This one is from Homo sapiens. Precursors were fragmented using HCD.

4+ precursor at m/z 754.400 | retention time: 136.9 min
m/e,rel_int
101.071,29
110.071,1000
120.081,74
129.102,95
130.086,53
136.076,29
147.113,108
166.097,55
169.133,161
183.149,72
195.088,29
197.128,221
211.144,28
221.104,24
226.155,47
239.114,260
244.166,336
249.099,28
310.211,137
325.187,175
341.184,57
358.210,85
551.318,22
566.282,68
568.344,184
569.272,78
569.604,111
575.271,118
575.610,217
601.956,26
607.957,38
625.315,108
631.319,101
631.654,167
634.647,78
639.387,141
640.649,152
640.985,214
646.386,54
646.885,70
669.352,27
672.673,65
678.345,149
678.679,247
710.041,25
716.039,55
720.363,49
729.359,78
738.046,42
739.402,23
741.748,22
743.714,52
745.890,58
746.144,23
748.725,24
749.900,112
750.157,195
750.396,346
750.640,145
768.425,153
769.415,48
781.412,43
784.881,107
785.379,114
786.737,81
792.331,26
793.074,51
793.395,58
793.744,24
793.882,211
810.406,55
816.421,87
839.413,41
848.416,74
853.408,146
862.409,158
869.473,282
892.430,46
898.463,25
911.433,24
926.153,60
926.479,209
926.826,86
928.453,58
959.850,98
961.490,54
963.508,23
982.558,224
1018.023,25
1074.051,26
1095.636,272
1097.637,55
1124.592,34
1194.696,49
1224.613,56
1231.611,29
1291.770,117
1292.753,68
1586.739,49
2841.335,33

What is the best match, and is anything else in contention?
HTFYNELRVAPEEHPVLLTEAPLNPK
Probability correct: 0.99

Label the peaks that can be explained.
- 110.071: Imm-H
- 244.166: y2
- 869.473: y8
- 1095.636: y10
- 239.114: b2
- 678.679: b17 3+ isotope
- 982.558: y9
- 197.128: int. PV
- 575.610: b14 3+ isotope
- 640.985: b16 3+ isotope
- 793.882: b13 2+
- 750.157: p-H2O 4+ isotope
- 568.344: y5
- 325.187: int. PLN
- 169.133: int. PV-CO
- 862.409: b14 2+
- 768.425: y7
- 640.649: b16 3+
- 678.345: b17 3+
- 853.408: b14-H2O 2+
- 639.387: y6
- 310.211: int. PVL
- 575.271: b14 3+
- 1291.770: y12
- 785.379: b13-NH3 2+
- 749.900: p-H2O 4+
- 147.113: y1
- 784.881: b13-H2O 2+
- 959.850: y25 3+
- 129.102: y1-H2O
- 816.421: b21 3+
- 358.210: y3
- 729.359: b12 2+
- 120.081: Imm-F
- 183.149: int. PL-CO
- 646.885: y12 2+ isotope
- 926.153: y24 3+
- 341.184: y3-NH3
- 716.039: b18 3+
- 646.386: y12 2+
- 130.086: y1-NH3
- 1586.739: b13
- 720.363: b12-H2O 2+
- 1194.696: y11
- 226.155: y2-H2O
- 136.076: Imm-Y
- 1231.611: b10
- 211.144: int. PL
- 792.331: b6
- 221.104: b2-H2O
- 551.318: y5-NH3
- 741.748: y20 3+